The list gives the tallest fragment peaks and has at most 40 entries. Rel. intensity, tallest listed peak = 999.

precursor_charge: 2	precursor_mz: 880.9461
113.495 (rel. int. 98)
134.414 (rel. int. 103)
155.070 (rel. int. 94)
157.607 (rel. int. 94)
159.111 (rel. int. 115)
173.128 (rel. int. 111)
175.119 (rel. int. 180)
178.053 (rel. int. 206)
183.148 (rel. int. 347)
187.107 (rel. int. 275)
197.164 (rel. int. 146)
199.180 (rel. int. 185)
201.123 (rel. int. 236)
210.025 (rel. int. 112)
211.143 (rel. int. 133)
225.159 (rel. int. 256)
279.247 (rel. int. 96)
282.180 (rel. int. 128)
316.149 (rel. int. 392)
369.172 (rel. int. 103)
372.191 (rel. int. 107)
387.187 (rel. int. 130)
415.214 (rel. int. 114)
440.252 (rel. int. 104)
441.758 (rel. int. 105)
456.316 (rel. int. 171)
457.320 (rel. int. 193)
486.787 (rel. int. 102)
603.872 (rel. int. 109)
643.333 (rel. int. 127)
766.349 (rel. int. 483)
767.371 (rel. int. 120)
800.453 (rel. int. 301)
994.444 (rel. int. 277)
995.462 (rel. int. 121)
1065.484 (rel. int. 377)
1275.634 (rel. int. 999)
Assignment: VSLDAPIALDGYEQNR 90%
Modifications: none; Molecular formula: C76H121N21O27; Monoisotopic mass: 1759.8741 Da; Precursor error: +2.0 ppm; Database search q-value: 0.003
Explained peaks:
y1 +R: 175.12
y6: 766.35
y8 +LD: 994.44
y9 +A: 1065.48
y11 +PI: 1275.63
b2 +VS: 187.11
b4 +LD: 415.21
b3-H2O: 282.18
a2: 159.11
int SL-CO: 173.13
int PI-CO: 183.15
int SL: 201.12
int PI: 211.14
int SLD: 316.15
int SLDA: 387.19

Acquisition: Cleavage enzyme: trypsin. The measurements were made on Orbitrap Fusion. The software merged each recognised isotope cluster into one peak at charge 1.